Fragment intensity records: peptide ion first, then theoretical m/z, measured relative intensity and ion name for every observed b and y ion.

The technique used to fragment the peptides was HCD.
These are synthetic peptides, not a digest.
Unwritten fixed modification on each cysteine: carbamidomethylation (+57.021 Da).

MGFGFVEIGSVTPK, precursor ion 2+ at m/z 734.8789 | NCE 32
147.113	29	y1
189.069	47	b2
244.166	100	y2
336.138	8	b3
345.213	59	y3
393.159	9	b4
531.314	13	y5
588.335	59	y6
701.419	6	y7
830.462	19	y8
929.530	59	y9
1133.620	57	y11
1337.710	7	y13

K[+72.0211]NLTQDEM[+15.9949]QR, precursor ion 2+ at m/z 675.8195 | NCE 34
175.119	33	y1
303.178	10	y2
315.166	100	b2
329.182	4	b5^2
428.250	37	b3
450.213	5	y3
529.298	4	b4
579.255	20	y4
694.282	23	y5
822.341	38	y6
923.389	64	y7
1036.473	34	y8
1150.516	18	y9

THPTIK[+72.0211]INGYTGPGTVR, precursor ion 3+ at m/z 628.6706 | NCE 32
175.119	15	y1
239.114	81	b2
265.158	27	y5^2
274.187	6	y2
293.669	9	y6^2
336.167	3	b3
344.193	4	y7^2
375.235	6	y3
375.711	21	b6^2
425.725	1	y8^2
432.253	13	b7^2
432.257	13	y4
437.214	4	b4
454.235	1	y9^2
511.257	1	y10^2
517.785	18	b9^2
529.309	42	y5
550.298	12	b5
586.331	75	y6
667.857	1	y12^2
678.351	1	b12^2
687.378	100	y7
724.399	2	y13^2
750.414	42	b6
755.388	1	b14^2
823.449	3	y15^2
850.442	15	y8
855.446	1	b16^2
863.499	18	b7
907.463	30	y9
977.541	4	b8
1021.506	19	y10
1034.563	13	b9
1134.590	4	y11
1197.626	2	b10
1334.706	1	y12
1355.695	1	b12
1447.790	1	y13

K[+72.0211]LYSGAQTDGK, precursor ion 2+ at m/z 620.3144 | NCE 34
147.113	4	y1
204.134	14	y2
311.166	1	b5^2
314.207	31	b2
319.161	11	y3
420.209	23	y4
477.271	18	b3
548.267	8	y5
564.303	1	b4
619.305	7	y6
621.324	2	b5
676.326	25	y7
692.361	1	b6
763.358	47	y8
820.420	1	b7
926.421	100	y9
1039.505	19	y10

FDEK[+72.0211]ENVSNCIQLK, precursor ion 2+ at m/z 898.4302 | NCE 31
147.113	100	y1
260.197	59	y2
263.103	100	b2
388.255	88	y3
392.145	68	b3
501.340	44	y4
511.227	8	b8^2
568.249	12	b9^2
592.261	55	b4
602.803	1	y10^2
702.861	15	y11^2
721.304	32	b5
835.347	16	b6
934.415	28	b7
1135.490	12	b9
1648.785	2	y13